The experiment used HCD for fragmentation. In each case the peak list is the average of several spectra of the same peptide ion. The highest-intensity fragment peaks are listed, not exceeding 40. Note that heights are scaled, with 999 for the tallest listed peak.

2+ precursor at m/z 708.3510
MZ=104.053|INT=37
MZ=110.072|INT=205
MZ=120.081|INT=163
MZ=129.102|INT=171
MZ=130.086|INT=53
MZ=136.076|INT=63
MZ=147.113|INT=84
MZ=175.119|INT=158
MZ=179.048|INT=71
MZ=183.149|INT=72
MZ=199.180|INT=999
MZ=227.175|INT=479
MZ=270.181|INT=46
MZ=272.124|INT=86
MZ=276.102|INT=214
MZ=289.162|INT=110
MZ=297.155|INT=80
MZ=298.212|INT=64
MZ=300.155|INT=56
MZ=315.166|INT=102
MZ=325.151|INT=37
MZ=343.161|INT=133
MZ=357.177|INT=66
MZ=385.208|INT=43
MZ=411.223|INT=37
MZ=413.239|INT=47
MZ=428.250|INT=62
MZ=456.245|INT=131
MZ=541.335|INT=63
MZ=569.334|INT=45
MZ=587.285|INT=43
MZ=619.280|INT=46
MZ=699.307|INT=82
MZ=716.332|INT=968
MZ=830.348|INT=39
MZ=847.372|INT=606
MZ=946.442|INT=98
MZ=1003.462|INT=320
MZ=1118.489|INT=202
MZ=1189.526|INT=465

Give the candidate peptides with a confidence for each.
1) LIADGVMPSNENR - firm, 99%

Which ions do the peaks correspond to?
175.119 y1 +R, 289.162 y2 +N, 619.280 y5 +SNE, 716.332 y6 +P, 847.372 y7 +M, 946.442 y8 +V, 1003.462 y9 +G, 1118.489 y10 +D, 1189.526 y11 +A, 227.175 b2 +LI, 298.212 b3 +A, 413.239 b4 +D, 569.334 b6 +GV, 699.307 y6-NH3, 830.348 y7-NH3, 199.180 a2, 541.335 a6, 272.124 int. DGV, 300.155 int. IAD, 343.161 int. ADGV, 357.177 int. IADG, 104.053 M immonium

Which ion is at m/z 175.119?
At m/z 175.119: y1, corresponding to the last residue (R), charge 1+.

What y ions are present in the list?
y1, y2, y5, y6, y7, y8, y9, y10 and y11.

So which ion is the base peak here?
m/z 199.180 represents a2, namely the first 2 residues (LI), charge 1+, minus CO.